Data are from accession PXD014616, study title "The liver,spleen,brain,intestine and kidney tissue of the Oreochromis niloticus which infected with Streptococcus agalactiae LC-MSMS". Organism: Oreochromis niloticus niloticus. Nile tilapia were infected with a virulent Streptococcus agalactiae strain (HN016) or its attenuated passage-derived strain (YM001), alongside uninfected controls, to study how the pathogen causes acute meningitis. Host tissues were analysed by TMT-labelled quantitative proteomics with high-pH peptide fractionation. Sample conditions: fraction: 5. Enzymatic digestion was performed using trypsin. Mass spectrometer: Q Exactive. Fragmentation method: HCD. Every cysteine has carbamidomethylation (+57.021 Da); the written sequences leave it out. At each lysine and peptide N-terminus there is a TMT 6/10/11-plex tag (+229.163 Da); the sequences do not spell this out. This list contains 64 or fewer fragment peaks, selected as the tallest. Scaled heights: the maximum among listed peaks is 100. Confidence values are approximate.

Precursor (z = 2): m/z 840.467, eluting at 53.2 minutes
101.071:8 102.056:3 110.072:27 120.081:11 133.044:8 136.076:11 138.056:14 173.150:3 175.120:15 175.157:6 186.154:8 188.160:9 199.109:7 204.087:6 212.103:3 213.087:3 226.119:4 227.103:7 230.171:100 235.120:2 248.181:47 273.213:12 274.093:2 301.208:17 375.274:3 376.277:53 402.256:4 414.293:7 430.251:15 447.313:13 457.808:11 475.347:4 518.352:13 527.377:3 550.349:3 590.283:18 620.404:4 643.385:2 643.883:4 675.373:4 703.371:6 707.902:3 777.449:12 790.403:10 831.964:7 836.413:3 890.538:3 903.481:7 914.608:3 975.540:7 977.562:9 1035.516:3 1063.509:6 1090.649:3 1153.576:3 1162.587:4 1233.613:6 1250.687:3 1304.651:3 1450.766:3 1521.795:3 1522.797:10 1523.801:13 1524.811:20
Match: AECISLCVAAK (99%)
Modifications: only the fixed ones
Calculated monoisotopic mass: 1678.9152 Da
Intensity explained: 53%
Protein: Hemoglobin subunit epsilon 1 (HBE1, A0A669B8U4)
Species: Oreochromis niloticus
Residues whose order the peaks leave open: none
Fragment annotation:
- 376.277: y1
- 447.313: y2
- 518.352: y3
- 777.449: y5
- 890.538: y6
- 977.562: y7
- 1090.649: y8
- 1250.687: y9
- 301.208: b1
- 430.251: b2
- 590.283: b3
- 703.371: b4
- 790.403: b5
- 903.481: b6
- 1063.509: b7
- 1162.587: b8
- 1233.613: b9
- 1304.651: b10
- 273.213: a1
- 402.256: a2
- 675.373: a4
- 1035.516: a7
- 831.964: p-NH3^2
- 102.056: Imm-E
- 133.044: Imm-C(cam)
- 230.171: whole tag